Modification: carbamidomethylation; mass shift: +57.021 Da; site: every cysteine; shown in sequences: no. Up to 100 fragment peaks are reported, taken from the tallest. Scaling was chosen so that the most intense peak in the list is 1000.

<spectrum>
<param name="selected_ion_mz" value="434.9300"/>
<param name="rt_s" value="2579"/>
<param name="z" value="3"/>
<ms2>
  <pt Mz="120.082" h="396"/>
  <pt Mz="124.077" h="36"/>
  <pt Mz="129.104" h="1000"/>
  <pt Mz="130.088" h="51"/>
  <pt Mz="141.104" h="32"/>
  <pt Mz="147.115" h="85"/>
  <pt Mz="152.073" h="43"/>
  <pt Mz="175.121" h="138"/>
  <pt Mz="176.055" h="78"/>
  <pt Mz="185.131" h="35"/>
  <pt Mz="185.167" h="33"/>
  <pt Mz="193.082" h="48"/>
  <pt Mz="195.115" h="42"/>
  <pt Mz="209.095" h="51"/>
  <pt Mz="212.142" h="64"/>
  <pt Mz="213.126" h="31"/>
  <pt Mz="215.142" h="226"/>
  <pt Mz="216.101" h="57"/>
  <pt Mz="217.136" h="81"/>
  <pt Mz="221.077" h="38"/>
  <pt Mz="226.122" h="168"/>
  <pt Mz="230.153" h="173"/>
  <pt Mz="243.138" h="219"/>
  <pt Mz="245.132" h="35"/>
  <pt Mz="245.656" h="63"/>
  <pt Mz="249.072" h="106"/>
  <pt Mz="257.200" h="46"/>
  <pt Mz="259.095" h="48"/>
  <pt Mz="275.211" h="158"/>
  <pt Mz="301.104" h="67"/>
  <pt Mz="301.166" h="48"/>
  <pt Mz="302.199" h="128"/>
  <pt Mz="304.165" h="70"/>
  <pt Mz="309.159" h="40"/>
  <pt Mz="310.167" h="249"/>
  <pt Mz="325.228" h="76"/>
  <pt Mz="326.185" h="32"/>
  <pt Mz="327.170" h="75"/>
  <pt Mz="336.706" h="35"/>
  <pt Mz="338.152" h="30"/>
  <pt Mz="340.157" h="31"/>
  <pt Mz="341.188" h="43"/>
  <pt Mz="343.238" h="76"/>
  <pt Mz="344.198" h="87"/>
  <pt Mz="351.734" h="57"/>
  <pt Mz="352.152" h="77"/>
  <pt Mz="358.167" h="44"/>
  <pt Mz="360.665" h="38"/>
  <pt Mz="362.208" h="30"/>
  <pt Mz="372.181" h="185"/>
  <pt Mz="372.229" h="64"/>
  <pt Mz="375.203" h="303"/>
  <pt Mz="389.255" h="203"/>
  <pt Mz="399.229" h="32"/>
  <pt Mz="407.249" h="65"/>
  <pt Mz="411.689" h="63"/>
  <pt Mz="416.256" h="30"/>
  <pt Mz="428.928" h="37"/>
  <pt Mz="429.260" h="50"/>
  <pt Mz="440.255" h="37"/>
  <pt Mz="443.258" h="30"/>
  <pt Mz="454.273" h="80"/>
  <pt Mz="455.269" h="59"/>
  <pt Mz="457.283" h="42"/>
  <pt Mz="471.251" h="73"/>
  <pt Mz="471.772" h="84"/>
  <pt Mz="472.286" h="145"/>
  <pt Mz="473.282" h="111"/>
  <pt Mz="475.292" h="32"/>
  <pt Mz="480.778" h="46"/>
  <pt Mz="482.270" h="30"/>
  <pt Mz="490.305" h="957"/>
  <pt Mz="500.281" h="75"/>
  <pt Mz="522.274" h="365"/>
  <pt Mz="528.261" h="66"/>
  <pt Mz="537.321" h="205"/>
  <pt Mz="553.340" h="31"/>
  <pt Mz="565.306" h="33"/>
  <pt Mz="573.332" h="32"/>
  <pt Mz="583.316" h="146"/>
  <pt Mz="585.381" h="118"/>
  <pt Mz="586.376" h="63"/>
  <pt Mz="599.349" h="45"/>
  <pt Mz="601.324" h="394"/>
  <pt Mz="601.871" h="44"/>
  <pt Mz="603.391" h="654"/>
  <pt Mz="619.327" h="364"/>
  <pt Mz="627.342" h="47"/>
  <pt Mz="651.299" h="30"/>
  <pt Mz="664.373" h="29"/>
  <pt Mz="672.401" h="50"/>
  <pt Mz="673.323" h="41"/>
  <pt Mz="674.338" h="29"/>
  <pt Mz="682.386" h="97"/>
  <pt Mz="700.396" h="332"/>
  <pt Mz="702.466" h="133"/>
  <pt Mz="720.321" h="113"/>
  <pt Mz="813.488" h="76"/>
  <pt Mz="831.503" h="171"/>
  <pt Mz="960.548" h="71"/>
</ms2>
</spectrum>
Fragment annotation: y1 +K at 147.115, y2 +K at 275.211, y3 +N at 389.255, y4 +T at 490.305, y4^2+ at 245.656, y5 +L at 603.391, y5^2+ at 302.199, y6 +V at 702.466, y6^2+ at 351.734, y7 +E at 831.503, y7^2+ at 416.256, y8 +E at 960.548, y8^2+ at 480.778, y9^2+ +L at 537.321, b2 +TK at 230.153, b3 +L at 343.238, b4 +E at 472.286, b5 +E at 601.324, b5^2+ at 301.166, b6 +V at 700.396, y1-18 at 129.104, y1-17 at 130.088, y2-18 at 257.200, y3-17 at 372.229, y4-17 at 473.282, y5-18 at 585.381, y7-18 at 813.488, y7-18^2+ at 407.249, y8-18^2+ at 471.772, b2-18 at 212.142, b2-17 at 213.126, b3-18 at 325.228, b4-18 at 454.273, b5-18 at 583.316, b6-18 at 682.386, a5 at 573.332, a6 at 672.401, precursor-18^3+ at 428.928, precursor-17^3+ at 429.260, internal LT at 215.142, internal TN at 216.101, internal LE at 243.138, internal EE at 259.095, internal TNK-18 at 326.185, internal EEV-18 at 340.157, internal TNK at 344.198, internal EEV at 358.167, internal LEE at 372.181, internal EVLT at 443.258, internal LTNK at 457.283, internal LEEV at 471.251, internal KLEE at 500.281
Best candidate: TKLEEVLTNKK
Assignment confidence: 0.99
Modified residues: none
Chemical formula: C57H103N15O19
Matched intensity: 66%
Neutral mass: 1301.768 Da
Order not shown by the fragments: T1-K2

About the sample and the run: The sample analysed here came from Homo sapiens. The data were collected using HCD fragmentation.